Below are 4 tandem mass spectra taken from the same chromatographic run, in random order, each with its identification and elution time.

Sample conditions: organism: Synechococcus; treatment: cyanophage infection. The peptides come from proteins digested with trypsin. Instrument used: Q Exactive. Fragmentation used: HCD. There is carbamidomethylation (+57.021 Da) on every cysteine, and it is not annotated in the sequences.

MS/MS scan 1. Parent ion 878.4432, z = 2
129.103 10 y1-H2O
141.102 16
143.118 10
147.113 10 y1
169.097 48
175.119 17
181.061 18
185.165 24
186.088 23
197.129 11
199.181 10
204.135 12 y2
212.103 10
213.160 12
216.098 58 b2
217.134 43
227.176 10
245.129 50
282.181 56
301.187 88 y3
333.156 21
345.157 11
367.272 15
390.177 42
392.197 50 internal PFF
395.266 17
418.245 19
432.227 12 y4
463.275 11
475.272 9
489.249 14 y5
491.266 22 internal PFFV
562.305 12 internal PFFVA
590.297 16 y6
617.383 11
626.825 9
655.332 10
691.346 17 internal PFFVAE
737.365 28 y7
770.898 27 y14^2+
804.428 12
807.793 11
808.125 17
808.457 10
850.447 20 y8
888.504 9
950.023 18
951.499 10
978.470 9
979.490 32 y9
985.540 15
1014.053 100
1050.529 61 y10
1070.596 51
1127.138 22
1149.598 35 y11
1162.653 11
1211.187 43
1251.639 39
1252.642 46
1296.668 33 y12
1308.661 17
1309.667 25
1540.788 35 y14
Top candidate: SQPFFVAEIFTGMPGK (secure, 99%)
tR = 226.1 min

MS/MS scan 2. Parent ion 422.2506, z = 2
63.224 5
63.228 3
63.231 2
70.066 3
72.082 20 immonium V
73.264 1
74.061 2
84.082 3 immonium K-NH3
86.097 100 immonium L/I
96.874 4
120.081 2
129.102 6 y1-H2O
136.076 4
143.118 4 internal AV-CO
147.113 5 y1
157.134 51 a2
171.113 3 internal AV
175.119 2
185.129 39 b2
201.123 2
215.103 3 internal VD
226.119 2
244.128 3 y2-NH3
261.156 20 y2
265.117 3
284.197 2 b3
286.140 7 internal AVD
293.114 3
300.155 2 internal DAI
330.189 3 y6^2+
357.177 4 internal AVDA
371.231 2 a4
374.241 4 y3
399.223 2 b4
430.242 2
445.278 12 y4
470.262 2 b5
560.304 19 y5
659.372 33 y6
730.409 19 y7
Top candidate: LAVDAINK (secure, 99%)
tR = 79.5 min

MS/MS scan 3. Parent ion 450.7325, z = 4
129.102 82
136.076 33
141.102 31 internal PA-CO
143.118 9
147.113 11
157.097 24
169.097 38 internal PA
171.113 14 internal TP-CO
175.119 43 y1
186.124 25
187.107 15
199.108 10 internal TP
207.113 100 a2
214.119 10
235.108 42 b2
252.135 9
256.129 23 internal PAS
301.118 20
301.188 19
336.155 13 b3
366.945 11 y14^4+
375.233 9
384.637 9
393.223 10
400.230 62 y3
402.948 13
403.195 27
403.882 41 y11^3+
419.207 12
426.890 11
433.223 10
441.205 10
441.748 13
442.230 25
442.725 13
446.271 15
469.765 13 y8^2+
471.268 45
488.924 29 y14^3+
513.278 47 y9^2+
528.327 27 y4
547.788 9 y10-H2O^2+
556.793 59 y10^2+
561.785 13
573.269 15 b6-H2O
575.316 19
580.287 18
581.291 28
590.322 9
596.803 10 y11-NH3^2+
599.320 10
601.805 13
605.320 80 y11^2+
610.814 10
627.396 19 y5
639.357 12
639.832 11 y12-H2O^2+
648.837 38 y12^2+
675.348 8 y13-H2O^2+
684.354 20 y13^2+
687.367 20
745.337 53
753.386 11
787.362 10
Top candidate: SFTPASPSSSSHVKPQR (secure, 99%)
tR = 60.4 min

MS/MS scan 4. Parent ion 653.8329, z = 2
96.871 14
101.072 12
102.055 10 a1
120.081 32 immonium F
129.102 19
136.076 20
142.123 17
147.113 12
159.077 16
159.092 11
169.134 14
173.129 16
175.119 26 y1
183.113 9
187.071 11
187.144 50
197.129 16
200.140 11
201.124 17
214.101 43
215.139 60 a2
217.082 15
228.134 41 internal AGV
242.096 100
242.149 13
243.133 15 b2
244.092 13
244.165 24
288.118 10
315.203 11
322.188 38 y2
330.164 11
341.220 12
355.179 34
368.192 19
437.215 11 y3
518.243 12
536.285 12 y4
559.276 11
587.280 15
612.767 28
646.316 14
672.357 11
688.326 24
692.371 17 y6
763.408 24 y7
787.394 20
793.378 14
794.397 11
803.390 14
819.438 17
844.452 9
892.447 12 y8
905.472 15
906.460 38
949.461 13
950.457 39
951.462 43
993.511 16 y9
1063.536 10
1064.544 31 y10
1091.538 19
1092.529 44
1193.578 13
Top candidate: ELATEAGVVN[+0.9840]FR (secure, 98%)
tR = 132.2 min